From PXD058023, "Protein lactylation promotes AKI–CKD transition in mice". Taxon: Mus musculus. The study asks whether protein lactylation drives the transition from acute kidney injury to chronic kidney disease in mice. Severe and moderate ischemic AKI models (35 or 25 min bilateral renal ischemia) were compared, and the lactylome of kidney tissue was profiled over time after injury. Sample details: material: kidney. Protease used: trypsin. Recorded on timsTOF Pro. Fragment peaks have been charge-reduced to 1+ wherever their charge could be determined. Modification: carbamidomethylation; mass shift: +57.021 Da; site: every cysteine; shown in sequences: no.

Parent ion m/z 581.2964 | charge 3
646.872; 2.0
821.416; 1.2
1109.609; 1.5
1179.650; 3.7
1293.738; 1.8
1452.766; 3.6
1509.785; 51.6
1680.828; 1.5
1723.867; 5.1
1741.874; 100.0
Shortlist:
1. TMGCLATTHSK[hydroxyisobutyryl]AIHK (30%)
Peak identities:
* 1741.874 = p
* 1509.785 = y13
* 1179.650 = y10
* 1452.766 = y12
* 646.872 = y11++